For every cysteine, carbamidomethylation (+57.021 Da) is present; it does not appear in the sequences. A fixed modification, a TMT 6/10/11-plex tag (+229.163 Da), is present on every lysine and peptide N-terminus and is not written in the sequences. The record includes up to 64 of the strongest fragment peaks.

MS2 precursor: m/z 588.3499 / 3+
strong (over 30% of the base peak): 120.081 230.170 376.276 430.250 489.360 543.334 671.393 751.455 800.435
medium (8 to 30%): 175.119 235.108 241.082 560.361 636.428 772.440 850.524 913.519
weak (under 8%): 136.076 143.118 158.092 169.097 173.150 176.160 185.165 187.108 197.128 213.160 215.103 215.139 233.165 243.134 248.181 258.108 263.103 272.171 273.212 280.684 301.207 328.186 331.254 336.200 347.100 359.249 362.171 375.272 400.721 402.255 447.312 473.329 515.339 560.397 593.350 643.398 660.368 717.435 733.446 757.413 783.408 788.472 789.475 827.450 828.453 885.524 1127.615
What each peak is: 120.08 -> immonium F, 185.17 -> int IV-28, 187.11 -> int VD-28, 213.16 -> int IV, 215.10 -> int VD, 215.14 -> int EL-28, 230.17 -> intact tag, 235.11 -> int DF-28, 243.13 -> int EL, 258.11 -> int QE, 263.10 -> int DF, 273.21 -> a1, 301.21 -> b1, 328.19 -> int IVD, 359.25 -> y1-17, 362.17 -> int VDF, 376.28 -> y1, 402.26 -> a2, 430.25 -> b2, 489.36 -> y2, 515.34 -> a3, 543.33 -> b3, 636.43 -> y3, 643.40 -> a4, 671.39 -> b4, 733.45 -> y4-18, 751.46 -> y4, 772.44 -> a5, 783.41 -> b5-17, 800.44 -> b5, 850.52 -> y5, 885.52 -> a6, 913.52 -> b6, 1127.62 -> b8
Peptide candidates:
1. AELQEIVDFLK (prob. 99%)
Formula: C76[13C]8H137N15[15N]2O23 | Precursor mass error: -0.2 ppm | Neutral mass: 1762.028 Da | Stretches of unproven order: none

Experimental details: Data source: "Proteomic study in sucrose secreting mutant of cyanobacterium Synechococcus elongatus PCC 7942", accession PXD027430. Species of origin: Synechococcus elongatus PCC 7942 = FACHB-805. Recorded for this sample: strain: PCC 7942. Proteins were subjected to digestion with trypsin. Instrument: Q Exactive HF.